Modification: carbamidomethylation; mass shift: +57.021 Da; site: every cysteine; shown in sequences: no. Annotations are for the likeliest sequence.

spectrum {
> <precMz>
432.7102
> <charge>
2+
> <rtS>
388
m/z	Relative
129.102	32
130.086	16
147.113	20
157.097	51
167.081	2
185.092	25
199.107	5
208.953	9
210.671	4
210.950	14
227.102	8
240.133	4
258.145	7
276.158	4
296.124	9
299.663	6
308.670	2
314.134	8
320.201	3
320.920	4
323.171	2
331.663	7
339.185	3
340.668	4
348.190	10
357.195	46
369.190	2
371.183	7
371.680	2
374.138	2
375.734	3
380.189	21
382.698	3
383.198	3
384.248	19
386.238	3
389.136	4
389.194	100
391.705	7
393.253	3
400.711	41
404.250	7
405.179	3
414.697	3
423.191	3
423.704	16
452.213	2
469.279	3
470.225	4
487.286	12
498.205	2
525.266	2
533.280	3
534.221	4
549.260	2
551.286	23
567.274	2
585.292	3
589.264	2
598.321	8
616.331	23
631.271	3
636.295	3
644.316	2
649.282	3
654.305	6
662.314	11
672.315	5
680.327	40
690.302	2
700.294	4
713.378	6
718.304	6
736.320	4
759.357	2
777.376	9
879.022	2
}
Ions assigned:
- 129.102: y1-H2O
- 130.086: y1-NH3
- 147.113: y1
- 157.097: a2
- 167.081: b2-H2O
- 185.092: b2
- 199.107: internal-PE-CO
- 227.102: internal-PE
- 258.145: y2-H2O
- 276.158: y2
- 296.124: b3-H2O
- 308.670: y5-CH4SO++
- 314.134: b3
- 331.663: y5-H2O++
- 340.668: y5++
- 357.195: y6-CH4SO++
- 374.138: internal-PEM[Oxidation]
- 380.189: y6-H2O++
- 386.238: y3-H2O
- 389.194: y6++
- 400.711: prec-CH4SO++
- 404.250: y3
- 405.179: internal-EM[Oxidation]K
- 423.704: prec-H2O++
- 487.286: y4-CH4SO
- 525.266: b5-CH4SO
- 533.280: y4-H2O
- 534.221: internal-EM[Oxidation]KE
- 551.286: y4
- 589.264: b5
- 616.331: y5-CH4SO
- 631.271: internal-PEM[Oxidation]KE
- 654.305: b6-CH4SO
- 662.314: y5-H2O
- 680.327: y5
- 700.294: b6-H2O
- 713.378: y6-CH4SO
- 718.304: b6
- 777.376: y6
Peptide call: SPEM[Oxidation]KEK
Confidence in the match: very strong, 99%
PTMs: oxidation on M4
Theoretical neutral mass: 863.4059 Da
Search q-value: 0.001
Termini: one end was not made by the enzyme
Residues whose order the peaks leave open: none

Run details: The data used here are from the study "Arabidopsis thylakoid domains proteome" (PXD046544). The sample was obtained from Arabidopsis thaliana. Thylakoids from rosettes solubilised with digitonin, fractions pelleted by differential centrifugation; short SDS-PAGE, in-gel trypsin digestion; C18 nanoLC 60 min gradient, Q Exactive HF data-dependent MS/MS, iRT peptides spiked. The digest was prepared with trypsin. Fragment ions were generated by HCD.